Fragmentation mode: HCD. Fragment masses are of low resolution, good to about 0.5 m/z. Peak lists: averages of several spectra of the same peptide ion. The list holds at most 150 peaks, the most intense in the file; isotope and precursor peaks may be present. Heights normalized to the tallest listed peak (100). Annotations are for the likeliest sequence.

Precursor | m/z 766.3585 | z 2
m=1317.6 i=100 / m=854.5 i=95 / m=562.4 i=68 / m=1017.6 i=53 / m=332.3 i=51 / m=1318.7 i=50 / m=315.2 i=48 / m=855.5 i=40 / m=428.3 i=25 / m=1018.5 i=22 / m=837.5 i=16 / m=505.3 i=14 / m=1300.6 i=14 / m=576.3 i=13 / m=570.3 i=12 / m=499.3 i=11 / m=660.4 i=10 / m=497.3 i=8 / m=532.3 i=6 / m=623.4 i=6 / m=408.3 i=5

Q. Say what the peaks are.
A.
332.3 y3
562.4 y5
854.5 y7
1017.6 y8
1317.6 y11
315.2 y3-NH3
837.5 y7-NH3
1300.6 y11-NH3
497.3 b5-H2O
660.4 b6-H2O
855.5 y7 isotope
1018.5 y8 isotope
1318.7 y11 isotope

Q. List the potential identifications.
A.
  TLADNYEYVMQGK, almost certain

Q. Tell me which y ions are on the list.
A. y3, y5, y7, y8 and y11.

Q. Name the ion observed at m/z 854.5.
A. The peak at m/z 854.5 belongs to y7, i.e. the last 7 residues (EYVMQGK), charge 1+.

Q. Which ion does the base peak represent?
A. m/z 1317.6 is assigned as y11, that is, the last 11 residues (ADNYEYVMQGK), charge 1+.